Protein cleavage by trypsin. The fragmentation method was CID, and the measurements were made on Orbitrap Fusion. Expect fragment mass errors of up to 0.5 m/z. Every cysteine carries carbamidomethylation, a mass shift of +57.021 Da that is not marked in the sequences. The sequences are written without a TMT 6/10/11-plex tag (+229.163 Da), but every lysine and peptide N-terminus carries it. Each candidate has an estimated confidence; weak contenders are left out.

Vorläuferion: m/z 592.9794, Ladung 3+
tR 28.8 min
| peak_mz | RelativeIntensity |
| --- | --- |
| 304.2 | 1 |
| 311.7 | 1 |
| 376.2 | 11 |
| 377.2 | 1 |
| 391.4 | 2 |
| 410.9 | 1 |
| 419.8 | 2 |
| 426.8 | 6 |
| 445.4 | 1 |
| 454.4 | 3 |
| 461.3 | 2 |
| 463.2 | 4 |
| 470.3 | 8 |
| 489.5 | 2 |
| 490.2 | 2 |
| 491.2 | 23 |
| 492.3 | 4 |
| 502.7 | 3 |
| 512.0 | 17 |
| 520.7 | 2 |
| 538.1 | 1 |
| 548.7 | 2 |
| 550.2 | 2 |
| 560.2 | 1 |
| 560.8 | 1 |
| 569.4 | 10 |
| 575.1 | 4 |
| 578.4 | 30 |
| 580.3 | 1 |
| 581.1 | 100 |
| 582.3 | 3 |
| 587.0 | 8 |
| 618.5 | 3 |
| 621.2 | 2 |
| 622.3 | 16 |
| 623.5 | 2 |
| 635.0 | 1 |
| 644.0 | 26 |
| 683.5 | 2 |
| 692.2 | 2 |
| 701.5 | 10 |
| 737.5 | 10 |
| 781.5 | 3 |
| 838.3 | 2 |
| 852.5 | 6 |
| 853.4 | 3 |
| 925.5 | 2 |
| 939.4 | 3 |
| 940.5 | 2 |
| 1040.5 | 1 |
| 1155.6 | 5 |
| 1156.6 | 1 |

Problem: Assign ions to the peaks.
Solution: 376.2 [y1 +K], 491.2 [y2 +D], 622.3 [y3 +M], 737.5 [y4 +D], 838.3 [y5 +T], 419.8 [y5 2+], 925.5 [y6 +S], 463.2 [y6 2+], 618.5 [b3 +LFQ], 781.5 [b4 +Y], 852.5 [b5 +A], 426.8 [b5 2+], 939.4 [b6 +S], 470.3 [b6 2+], 520.7 [b7 2+ +T], 1155.6 [b8 +D], 578.4 [b8 2+], 644.0 [b9 2+ +M], 701.5 [b10 2+ +D], 454.4 [y6-H2O 2+], 512.0 [b7-H2O 2+], 569.4 [b8-H2O 2+], 377.2 [y1 isotope], 492.3 [y2 isotope], 853.4 [b5 isotope], 940.5 [b6 isotope], 1156.6 [b8 isotope]

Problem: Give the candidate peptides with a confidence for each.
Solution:
1. LFQYASTDMDK (99%)

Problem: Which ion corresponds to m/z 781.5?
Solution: m/z 781.5 = b4; the first 4 residues (LFQY), charge 1+.

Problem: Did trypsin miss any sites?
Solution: No.